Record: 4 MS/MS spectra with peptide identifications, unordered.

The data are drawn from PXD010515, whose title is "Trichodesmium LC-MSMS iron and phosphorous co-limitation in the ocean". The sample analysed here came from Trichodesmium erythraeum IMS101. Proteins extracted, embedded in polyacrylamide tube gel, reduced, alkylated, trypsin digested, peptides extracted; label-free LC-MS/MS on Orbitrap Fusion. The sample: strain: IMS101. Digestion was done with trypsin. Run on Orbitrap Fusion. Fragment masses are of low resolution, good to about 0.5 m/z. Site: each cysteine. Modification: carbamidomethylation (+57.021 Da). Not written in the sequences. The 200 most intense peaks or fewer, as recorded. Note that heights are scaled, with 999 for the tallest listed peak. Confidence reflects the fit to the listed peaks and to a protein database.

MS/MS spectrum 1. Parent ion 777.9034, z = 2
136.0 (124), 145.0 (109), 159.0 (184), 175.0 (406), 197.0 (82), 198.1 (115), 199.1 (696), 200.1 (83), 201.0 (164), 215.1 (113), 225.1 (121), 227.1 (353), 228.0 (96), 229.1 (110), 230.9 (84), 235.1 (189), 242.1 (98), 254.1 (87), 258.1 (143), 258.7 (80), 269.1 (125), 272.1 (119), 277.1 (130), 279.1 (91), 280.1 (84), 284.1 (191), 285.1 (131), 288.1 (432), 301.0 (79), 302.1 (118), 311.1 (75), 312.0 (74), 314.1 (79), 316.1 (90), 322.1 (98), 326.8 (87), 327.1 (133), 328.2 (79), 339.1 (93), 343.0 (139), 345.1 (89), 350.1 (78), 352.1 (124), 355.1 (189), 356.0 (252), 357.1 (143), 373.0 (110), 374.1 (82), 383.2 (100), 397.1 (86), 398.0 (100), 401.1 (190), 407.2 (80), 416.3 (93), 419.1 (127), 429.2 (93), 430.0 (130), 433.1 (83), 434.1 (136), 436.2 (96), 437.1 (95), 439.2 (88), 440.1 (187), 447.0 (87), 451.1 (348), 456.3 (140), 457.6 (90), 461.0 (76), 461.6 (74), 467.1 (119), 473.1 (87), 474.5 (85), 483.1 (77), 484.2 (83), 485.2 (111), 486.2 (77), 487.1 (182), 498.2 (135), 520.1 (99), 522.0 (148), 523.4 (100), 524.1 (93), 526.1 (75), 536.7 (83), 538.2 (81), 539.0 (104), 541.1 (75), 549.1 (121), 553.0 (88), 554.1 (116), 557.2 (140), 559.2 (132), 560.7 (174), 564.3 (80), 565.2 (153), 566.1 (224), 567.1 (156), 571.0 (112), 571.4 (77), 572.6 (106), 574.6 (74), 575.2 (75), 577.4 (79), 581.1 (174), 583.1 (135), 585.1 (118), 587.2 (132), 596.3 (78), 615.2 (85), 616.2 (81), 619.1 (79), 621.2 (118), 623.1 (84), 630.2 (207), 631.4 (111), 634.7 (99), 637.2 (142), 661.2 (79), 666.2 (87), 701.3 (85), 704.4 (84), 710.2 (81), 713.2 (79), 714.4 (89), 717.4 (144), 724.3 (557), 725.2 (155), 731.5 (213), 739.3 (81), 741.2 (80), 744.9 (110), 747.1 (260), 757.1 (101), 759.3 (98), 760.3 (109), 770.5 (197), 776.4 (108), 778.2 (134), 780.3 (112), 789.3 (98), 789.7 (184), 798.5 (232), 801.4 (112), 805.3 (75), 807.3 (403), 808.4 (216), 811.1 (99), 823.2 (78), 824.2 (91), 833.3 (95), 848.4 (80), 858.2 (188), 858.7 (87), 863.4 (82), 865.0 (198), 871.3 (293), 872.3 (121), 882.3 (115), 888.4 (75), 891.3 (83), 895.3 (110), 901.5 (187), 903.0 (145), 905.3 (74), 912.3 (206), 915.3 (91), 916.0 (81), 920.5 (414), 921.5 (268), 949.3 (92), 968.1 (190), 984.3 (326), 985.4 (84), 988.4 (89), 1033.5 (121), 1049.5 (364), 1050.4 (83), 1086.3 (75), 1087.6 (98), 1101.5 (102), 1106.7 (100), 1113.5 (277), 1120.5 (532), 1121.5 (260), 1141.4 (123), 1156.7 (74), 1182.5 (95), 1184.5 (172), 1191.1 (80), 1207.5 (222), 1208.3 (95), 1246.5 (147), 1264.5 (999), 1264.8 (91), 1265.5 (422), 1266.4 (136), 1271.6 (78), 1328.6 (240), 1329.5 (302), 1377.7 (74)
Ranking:
* LLGSAEIM(+15.99)SWYIR (prob. 99%)
Ion assignments:
imm Y 136.0
imm W 159.0
y1 175.0
a2 199.1
b2 227.1
b3 284.1
y2 288.1
y3-NH3 434.1
y3 451.1
y4 637.2
y5 724.3
y5+i 725.2
y6 871.3
y6+i 872.3
y7 984.3
y7+i 985.4
b10-H2O 1086.3
y8 1113.5
y9 1184.5
y10 1271.6
y11 1328.6

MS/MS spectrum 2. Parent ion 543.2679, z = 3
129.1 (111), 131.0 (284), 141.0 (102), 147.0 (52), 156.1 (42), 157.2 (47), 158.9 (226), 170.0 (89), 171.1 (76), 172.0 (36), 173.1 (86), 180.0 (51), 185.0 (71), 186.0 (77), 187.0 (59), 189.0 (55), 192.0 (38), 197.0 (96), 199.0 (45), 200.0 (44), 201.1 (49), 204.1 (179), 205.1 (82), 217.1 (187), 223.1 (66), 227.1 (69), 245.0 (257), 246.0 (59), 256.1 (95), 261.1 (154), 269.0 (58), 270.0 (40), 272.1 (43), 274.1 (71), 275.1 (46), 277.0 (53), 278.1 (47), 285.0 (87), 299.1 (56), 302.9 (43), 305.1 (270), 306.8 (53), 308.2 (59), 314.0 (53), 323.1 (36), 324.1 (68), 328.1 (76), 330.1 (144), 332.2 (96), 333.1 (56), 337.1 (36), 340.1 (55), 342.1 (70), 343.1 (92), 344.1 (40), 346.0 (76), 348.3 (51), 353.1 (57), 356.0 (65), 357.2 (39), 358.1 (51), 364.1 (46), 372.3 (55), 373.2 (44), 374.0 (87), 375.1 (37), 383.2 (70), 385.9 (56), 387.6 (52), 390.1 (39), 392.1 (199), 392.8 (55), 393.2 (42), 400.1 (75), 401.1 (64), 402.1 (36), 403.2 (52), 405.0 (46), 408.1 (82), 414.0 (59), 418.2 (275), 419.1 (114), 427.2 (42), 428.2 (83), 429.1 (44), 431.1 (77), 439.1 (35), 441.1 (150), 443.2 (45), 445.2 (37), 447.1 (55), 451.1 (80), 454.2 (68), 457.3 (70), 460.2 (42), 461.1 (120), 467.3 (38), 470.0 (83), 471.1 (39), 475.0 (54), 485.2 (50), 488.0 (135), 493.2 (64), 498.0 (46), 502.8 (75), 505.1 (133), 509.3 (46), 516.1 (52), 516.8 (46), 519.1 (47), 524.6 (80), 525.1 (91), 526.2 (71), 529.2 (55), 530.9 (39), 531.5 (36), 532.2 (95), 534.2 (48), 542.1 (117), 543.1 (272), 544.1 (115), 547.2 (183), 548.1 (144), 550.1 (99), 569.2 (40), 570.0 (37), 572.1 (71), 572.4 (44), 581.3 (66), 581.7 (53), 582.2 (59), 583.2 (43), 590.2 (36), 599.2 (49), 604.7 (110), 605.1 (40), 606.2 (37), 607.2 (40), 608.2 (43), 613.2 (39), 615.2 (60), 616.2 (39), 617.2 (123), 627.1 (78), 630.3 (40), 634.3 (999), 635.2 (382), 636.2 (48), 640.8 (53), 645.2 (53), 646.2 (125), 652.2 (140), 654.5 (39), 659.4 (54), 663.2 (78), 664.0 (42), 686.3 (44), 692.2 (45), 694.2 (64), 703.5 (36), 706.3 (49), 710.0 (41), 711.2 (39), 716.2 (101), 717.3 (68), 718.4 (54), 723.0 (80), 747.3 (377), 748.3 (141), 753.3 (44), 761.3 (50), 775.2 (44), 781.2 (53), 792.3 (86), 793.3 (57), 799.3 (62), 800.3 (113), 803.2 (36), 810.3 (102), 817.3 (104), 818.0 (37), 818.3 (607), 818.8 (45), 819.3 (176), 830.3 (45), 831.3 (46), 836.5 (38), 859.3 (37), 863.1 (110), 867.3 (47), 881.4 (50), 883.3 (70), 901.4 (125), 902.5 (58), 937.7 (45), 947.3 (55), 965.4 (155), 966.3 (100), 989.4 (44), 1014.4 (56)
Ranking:
* GTDEFLM(+15.99)ALSELTGK (prob. 99%)
Ion assignments:
a2 131.0
b2-H2O 141.0
y1 147.0
b2 158.9
y2 204.1
y3 305.1
y7^2 374.0
y4 418.2
b8^2 441.1
b10-H2O^2 or b5-H2O 532.2
y5 547.2
b5 550.1
y6-NH3 617.2
y6 634.3
y6+i 635.2
b6 663.2
y7 747.3
y7+i 748.3
b7 810.3
y8 818.3
b8 881.4
y9 965.4
y9+i 966.3

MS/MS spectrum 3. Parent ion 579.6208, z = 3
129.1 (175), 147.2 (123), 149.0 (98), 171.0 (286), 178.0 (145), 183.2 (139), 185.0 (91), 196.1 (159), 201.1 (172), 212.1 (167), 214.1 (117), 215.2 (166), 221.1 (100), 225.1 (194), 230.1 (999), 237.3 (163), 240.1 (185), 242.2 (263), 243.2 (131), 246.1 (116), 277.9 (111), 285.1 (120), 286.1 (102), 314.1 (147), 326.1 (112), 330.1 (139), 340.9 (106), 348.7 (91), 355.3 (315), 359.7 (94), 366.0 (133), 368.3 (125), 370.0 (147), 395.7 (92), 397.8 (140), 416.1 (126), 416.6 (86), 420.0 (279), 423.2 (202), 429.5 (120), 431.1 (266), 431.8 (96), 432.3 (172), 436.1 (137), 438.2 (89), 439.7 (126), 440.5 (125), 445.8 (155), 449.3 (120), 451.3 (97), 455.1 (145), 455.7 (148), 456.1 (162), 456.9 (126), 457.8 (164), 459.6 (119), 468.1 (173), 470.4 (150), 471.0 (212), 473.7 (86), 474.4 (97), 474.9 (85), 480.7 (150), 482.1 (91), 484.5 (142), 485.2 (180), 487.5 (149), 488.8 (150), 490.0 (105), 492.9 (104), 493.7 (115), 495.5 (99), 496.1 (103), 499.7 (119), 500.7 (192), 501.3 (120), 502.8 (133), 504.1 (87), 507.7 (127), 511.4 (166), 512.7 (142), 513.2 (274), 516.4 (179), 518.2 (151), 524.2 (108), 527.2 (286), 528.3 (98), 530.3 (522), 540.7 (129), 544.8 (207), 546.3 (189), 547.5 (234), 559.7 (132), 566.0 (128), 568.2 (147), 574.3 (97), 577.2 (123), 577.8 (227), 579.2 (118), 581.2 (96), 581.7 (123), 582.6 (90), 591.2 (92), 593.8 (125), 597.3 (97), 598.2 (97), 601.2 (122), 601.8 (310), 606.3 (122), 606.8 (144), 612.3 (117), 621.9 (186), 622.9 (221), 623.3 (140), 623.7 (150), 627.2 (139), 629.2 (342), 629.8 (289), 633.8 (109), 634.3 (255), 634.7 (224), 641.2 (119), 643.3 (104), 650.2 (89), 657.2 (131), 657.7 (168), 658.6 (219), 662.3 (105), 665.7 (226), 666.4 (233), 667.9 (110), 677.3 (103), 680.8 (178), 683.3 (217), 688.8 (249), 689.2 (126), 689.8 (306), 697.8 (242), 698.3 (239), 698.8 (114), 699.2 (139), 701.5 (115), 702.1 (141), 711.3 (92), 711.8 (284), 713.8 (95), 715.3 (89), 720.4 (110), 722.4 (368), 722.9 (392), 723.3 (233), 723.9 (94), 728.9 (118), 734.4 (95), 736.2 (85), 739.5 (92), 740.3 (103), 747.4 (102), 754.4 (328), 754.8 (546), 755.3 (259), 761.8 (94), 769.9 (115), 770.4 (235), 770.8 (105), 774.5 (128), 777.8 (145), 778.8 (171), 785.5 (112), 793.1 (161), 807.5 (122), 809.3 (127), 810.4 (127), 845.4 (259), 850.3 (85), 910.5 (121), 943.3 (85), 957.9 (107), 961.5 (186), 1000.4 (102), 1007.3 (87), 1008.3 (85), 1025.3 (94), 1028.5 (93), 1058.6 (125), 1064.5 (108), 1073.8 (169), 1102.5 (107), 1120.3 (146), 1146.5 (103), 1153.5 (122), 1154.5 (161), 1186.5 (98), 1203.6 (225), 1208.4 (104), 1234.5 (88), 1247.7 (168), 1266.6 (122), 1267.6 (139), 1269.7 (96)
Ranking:
* TQIQIEDDRTGM(+15.99)SVK (prob. 98%)
Ion assignments:
y1 147.2
b2 230.1
y2 246.1
y7^2 397.8
b11^2 629.2
y11^2 633.8
y12^2 697.8
y13^2 754.8
y10 1153.5
y11 1266.6

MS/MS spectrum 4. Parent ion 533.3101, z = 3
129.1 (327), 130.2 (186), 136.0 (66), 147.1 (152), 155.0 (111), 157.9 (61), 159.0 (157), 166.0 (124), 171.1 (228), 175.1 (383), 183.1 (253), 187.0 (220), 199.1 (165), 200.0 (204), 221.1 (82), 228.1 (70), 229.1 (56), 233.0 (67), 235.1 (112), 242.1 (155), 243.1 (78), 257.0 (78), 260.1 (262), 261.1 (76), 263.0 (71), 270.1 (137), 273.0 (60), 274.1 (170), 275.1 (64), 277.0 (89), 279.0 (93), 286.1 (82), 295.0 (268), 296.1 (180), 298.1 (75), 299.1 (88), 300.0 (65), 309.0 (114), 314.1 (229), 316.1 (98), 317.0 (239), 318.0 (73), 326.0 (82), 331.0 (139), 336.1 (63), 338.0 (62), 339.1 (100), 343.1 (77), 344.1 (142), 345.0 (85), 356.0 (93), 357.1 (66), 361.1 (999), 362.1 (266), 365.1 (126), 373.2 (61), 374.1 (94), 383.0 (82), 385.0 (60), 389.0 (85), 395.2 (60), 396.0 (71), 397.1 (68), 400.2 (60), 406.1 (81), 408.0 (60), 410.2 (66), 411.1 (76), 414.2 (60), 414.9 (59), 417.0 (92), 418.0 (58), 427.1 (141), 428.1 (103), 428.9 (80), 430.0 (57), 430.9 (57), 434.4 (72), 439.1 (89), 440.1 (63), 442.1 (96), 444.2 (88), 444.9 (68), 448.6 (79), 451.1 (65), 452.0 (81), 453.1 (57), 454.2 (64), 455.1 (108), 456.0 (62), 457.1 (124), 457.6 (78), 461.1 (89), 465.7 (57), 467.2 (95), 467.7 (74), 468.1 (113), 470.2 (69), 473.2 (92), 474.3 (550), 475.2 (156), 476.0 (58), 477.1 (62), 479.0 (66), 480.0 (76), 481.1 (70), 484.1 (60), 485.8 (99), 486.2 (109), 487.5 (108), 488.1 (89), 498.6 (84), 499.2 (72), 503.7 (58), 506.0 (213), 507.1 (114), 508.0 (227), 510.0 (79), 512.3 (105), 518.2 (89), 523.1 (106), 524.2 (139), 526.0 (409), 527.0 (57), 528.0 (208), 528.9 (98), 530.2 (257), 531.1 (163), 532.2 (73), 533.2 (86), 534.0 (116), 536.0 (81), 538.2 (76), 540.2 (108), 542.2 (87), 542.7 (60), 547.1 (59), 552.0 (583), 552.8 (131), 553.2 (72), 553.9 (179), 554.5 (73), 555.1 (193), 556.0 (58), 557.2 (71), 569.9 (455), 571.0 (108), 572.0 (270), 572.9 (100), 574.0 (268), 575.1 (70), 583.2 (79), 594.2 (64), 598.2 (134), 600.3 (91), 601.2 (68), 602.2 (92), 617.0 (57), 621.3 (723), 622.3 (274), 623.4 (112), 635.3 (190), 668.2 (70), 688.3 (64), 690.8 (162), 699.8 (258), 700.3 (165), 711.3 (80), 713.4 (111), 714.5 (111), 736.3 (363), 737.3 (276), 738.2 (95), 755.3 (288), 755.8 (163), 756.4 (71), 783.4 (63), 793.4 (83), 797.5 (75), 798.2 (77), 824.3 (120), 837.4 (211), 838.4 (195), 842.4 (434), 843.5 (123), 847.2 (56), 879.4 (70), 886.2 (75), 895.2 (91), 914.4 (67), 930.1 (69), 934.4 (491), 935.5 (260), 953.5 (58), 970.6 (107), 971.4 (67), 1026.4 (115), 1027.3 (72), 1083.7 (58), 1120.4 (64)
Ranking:
* AQEGELKELNLILK (prob. 99%)
Ion assignments:
y1-H2O 129.1
y1 147.1
b2 200.0
y2 260.1
y3 373.2
y4 or y8^2 486.2
y5 or a6 600.3
y6 713.4
y7 842.4
y7+i 843.5
y8 970.6
y9 1083.7